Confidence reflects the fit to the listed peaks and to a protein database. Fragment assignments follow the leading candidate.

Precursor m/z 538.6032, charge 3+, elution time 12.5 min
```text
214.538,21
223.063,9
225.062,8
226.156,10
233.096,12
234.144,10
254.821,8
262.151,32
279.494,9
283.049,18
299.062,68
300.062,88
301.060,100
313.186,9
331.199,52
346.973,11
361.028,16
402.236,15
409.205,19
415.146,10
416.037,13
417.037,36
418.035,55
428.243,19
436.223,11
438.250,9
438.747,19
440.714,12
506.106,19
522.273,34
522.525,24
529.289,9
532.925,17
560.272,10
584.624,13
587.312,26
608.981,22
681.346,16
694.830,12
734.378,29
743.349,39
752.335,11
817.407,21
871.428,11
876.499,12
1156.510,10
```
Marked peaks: 234.144 -> y2 | 331.199 -> y3 | 402.236 -> y4 | 587.312 -> y6 | 734.378 -> y7 | 871.428 -> y8 | 436.223 -> y8(2+) | 694.830 -> y12(2+) | 226.156 -> b2 | 313.186 -> b3 | 743.349 -> b6 | 440.714 -> b7(2+) | 532.925 -> precursor-NH3(3+) | 415.146 -> int PSDD
Assignment: KPSDDK(+72.02)HFGQAPSK, 0.70 / K(+72.02)PSDDKHFGQAPSK, 0.10 / something unlisted, 0.20
These differ only in where the modification sits.
Protein: Regulation of nuclear pre-mRNA domain-containing protein 2 (RPRD2, Q5VT52)
Residues: 1019-1032
Protein's organism: Homo sapiens
Observed mass: 1612.788 Da

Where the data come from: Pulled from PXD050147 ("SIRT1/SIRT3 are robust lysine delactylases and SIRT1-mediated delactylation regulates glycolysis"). Sample: Homo sapiens. Experimental condition: strain: HepG2; material: cells; health: hepatoblastoma; genotype: wild type; extract: lysine lactylation peptide enrichment (pan anti-Kla). Proteins were cut into peptides with trypsin. Note that the data were acquired on Q Exactive HF with HCD fragmentation.